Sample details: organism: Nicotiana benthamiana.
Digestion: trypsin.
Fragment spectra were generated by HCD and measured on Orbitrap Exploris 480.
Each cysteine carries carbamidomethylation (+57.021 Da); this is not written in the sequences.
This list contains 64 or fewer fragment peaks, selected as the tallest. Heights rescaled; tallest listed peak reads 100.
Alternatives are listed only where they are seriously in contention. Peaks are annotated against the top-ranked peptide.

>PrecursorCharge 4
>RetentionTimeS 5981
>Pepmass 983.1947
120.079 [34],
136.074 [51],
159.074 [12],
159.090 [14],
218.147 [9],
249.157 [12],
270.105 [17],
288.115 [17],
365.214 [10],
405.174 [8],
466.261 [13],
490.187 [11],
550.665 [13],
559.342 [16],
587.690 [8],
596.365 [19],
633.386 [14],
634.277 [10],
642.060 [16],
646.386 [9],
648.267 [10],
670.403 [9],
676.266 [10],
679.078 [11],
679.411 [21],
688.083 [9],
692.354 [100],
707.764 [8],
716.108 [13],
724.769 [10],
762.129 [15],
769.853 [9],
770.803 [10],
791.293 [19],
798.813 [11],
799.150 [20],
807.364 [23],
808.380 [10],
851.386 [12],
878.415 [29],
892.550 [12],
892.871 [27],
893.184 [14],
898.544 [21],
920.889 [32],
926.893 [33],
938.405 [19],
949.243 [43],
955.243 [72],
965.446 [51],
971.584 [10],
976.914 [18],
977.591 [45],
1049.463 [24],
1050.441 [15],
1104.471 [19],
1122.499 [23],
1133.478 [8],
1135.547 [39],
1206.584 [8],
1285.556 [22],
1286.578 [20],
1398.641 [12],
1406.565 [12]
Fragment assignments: 692.35 y6, 965.45 y9, 136.07 imm(Y), 1135.55 y11, 120.08 imm(F), 878.42 y8, 1049.46 y20 2+, 1122.50 b11, 1285.56 b12, 270.11 int PGD, 288.12 int TGE, 159.09 imm(W), 466.26 y4, 851.39 b8, 1398.64 b13, 249.16 a2, 490.19 int PGDYG, 676.27 int PGDYGW, 365.21 y3, 218.15 y2, 1206.58 y12
Candidate sequences:
- YLGPFSGESPSYLTGEFPGDYGWDTAGLSADPETFAK - strong, 90%
Modifications: none | Molecular formula: C181H249N39O60 | Cleavages seen: 13 of 36 | Observed mass: 3928.750 Da | Stretches of unproven order: Y1-E8, S9-S11, T14-F17, P18-T25, G27-L28, A30-D31, P32-E33, A36-K37